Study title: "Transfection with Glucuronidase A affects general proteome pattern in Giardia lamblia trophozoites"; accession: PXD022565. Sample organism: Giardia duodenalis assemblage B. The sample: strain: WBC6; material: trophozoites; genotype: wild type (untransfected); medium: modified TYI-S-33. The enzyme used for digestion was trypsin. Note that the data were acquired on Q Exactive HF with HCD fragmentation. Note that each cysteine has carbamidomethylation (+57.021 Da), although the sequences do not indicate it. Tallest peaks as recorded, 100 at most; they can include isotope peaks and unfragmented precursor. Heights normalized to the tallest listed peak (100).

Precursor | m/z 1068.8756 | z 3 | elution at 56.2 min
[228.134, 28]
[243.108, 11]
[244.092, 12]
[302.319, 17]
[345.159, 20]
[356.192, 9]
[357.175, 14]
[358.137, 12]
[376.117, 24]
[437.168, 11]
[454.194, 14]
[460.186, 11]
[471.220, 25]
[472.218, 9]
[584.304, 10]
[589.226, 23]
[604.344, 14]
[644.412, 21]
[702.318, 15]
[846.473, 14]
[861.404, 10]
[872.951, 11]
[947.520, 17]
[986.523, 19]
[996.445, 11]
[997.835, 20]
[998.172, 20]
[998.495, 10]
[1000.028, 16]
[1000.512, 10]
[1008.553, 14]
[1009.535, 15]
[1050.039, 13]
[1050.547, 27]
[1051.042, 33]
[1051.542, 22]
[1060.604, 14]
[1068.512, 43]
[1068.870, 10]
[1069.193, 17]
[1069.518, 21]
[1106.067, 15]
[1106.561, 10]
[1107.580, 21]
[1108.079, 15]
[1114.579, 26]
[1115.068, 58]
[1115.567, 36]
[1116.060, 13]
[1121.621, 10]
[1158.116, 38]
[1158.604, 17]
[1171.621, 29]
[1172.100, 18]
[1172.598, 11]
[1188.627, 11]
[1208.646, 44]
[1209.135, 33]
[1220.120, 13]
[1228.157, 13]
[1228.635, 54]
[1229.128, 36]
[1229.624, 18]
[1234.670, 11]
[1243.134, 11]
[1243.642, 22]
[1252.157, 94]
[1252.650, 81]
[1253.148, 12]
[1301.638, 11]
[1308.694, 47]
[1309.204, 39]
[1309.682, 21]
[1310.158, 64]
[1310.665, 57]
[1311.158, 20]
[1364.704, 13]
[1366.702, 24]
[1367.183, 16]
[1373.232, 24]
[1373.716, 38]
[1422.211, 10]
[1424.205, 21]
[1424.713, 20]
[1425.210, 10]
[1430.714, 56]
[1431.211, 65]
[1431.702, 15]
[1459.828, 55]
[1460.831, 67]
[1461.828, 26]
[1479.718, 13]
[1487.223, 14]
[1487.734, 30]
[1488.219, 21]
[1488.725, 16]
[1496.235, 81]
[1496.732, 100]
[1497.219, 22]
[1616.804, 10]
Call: NVMDELSTTLENLKENNAQLTSDRDILK (prob. 0.99)
Modified residues: none
Molecular formula: C133H226N38O51S
Share of listed intensity explained: 48%
Cleavages seen: 16 of 27
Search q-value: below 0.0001
Observed mass: 3203.605 Da
Peak labels: int. NL = 228.134 | int. EN = 244.092 | b3 = 345.159 | int. LEN = 357.175 | int. ENN = 358.137 | int. MDE = 376.117 | b4 = 460.186 | b5 = 589.226 | y5 = 644.412 | b6 = 702.318 | y7 = 846.473 | y15^2 = 872.951 | y8 = 947.520 | y17^2 = 986.523 | y26^3 = 997.835 | y26^3 M+1 = 998.172 | y9 = 1060.604 | prec^3 = 1068.870 | y19^2 = 1107.580 | y19^2 M+1 = 1108.079 | y20^2 = 1158.116 | y10-17 = 1171.621 | y21^2 = 1208.646 | y22-18^2 = 1243.134 | y22-17^2 = 1243.642 | y22^2 = 1252.157 | y22^2 M+1 = 1252.650 | y22^2 M+2 = 1253.148 | y23^2 = 1308.694 | y23^2 M+1 = 1309.204 | y24^2 = 1373.232 | y12 = 1373.716 | y25^2 = 1430.714 | y25^2 M+1 = 1431.211 | y25^2 M+2 = 1431.702 | y26-18^2 = 1487.223 | y26-17^2 = 1487.734 | y26^2 = 1496.235 | y26^2 M+1 = 1496.732 | y14 = 1616.804